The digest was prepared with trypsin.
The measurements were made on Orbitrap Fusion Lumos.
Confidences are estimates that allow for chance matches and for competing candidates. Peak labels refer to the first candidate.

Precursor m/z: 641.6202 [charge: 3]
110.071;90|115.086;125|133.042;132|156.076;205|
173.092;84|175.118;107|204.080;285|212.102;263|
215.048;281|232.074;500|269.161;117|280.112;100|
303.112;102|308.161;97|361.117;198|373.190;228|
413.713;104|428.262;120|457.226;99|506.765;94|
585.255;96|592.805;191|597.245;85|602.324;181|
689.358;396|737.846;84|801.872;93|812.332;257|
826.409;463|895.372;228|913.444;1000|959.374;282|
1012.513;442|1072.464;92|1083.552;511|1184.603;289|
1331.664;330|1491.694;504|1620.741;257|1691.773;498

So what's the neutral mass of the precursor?
It is 1921.839 Da, since (m/z − 1.00728) × 3 gives that value.

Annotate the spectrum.
175.12: y1 +R | 428.26: y4 +PGV | 602.32: y6 +SS | 689.36: y7 +S | 826.41: y8 +H | 413.71: y8(2+) | 913.44: y9 +S | 457.23: y9(2+) | 1012.51: y10 +V | 506.77: y10(2+) | 1083.55: y11 +A | 1184.60: y12 +T | 592.81: y12(2+) | 1331.66: y13 +F | 1491.69: y14 +C[Carbamidomethyl] | 1620.74: y15 +E | 1691.77: y16 +A | 232.07: b2 +AC[Carbamidomethyl] | 303.11: b3 +A | 737.85: y14-NH3(2+) | 801.87: y15-H2O(2+) | 204.08: a2 | 173.09: internal TA | 361.12: internal C[Carbamidomethyl]AE | 110.07: immonium H | 133.04: immonium C(cam)

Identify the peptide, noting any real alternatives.
AC[Carbamidomethyl]AEC[Carbamidomethyl]FTAVSHSSSPGVR (99%)

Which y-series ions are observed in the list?
y1, y4, y6, y7, y8, y9, y10, y11, y12, y13, y14, y15 and y16.

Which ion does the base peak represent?
m/z 913.444: y9, the last 9 residues (SHSSSPGVR), charge 1+.